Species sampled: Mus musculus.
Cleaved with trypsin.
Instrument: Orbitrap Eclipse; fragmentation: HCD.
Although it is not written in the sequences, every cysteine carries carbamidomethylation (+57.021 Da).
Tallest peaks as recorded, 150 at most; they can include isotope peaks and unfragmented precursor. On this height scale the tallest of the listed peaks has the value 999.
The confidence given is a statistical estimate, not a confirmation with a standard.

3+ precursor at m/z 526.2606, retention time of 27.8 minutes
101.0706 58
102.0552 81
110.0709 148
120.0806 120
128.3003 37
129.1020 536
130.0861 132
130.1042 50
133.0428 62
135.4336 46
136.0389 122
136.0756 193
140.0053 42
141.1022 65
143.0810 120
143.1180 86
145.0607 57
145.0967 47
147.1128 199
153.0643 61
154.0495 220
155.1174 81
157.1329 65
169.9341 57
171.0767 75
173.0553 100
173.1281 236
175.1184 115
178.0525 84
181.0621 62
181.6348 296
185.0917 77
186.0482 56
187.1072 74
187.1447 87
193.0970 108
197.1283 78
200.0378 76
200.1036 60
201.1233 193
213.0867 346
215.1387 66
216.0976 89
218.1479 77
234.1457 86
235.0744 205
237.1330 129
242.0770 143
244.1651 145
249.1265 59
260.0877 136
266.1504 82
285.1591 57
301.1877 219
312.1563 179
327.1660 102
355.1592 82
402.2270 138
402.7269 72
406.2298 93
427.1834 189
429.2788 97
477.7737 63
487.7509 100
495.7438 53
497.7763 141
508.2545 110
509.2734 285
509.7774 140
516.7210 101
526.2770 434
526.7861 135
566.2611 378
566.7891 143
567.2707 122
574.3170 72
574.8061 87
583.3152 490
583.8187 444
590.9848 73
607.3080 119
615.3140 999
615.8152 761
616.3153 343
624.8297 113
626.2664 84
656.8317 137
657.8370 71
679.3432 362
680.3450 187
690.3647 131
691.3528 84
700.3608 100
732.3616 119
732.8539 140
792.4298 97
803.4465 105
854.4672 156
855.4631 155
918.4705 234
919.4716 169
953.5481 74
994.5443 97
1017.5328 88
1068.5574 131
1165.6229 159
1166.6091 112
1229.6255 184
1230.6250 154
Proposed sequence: ISM(+15.99)PDVDLNM(+15.99)KGPK - secure
Modified residues: oxidation on M3 and oxidation on M10; Mass error: -2.3 ppm; Explained intensity: 45%
Matched peaks: [(615.3140, "y11^2"), (615.8152, "y11^2 M+1"), (129.1020, "y1-18"), (583.3152, "y11-64^2"), (583.8187, "y11-64^2 M+1"), (616.3153, "y11^2 M+2"), (509.2734, "y9^2"), (173.1281, "a2"), (918.4705, "y8"), (301.1877, "y3"), (147.1128, "y1"), (201.1233, "b2"), (427.1834, "internal PDVD"), (1229.6255, "y11"), (312.1563, "internal PDV"), (919.4716, "y8 M+1"), (1165.6229, "y11-64"), (1230.6250, "y11 M+1"), (244.1651, "y2"), (566.7891, "y10^2"), (509.7774, "y9^2 M+1"), (402.2270, "y7^2"), (130.0861, "y1-17"), (690.3647, "y6"), (803.4465, "y7"), (429.2788, "y4"), (1017.5328, "y9"), (953.5481, "y9-64"), (402.7269, "y7^2 M+1"), (130.1042, "y1-18 M+1")]